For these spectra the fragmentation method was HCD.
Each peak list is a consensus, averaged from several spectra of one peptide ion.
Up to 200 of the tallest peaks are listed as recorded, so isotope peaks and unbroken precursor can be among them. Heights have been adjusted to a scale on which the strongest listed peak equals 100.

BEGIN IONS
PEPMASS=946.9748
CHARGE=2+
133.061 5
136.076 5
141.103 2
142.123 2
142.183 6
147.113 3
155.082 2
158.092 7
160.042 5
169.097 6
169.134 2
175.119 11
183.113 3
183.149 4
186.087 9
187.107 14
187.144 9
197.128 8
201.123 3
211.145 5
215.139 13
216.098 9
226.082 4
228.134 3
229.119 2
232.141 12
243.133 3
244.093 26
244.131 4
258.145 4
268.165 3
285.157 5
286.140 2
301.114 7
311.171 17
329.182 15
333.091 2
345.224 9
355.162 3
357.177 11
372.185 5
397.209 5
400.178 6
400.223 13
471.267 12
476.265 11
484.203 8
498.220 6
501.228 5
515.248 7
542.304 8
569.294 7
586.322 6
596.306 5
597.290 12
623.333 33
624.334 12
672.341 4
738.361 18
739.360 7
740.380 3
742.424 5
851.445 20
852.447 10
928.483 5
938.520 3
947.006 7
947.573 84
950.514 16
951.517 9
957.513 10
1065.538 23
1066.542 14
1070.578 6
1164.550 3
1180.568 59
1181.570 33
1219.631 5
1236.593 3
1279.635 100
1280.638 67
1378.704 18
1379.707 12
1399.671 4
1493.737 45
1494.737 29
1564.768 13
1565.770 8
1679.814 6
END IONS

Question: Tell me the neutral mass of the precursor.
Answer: Subtract 1.00728 from the m/z and multiply the result by 2: 1891.935 Da.

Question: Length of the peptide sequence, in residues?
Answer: It contains 17 residues.

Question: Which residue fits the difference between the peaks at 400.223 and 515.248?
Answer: The interval measures 115.025 and matches asparagine (N) with deamidation, residue mass 115.027.

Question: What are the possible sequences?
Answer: LTNAN[Deamidated]VVDDVIDFMLGR (99%)

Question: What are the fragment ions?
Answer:
175.12	y1
232.14	y2
345.22	y3
476.27	y4
623.33	y5
738.36	y6
851.45	y7
950.51	y8
1065.54	y9
1180.57	y10
1279.64	y11
1378.70	y12
1493.74	y13
1564.77	y14
215.14	b2
329.18	b3
400.22	b4
515.25	b5
158.09	y1-NH3
197.13	b2-H2O
311.17	b3-H2O
498.22	b5-NH3
596.31	b6-H2O
597.29	b6-NH3
1399.67	b13-H2O
187.14	a2
186.09	internal NA
201.12	internal ID-CO
216.10	internal TN
229.12	internal ID
286.14	internal AN[Deamidated]V
301.11	internal NAN[Deamidated]
400.18	internal NAN[Deamidated]V
624.33	y5 isotope
739.36	y6 isotope
852.45	y7 isotope
951.52	y8 isotope
1066.54	y9 isotope
1181.57	y10 isotope
1280.64	y11 isotope
1379.71	y12 isotope
1494.74	y13 isotope
1565.77	y14 isotope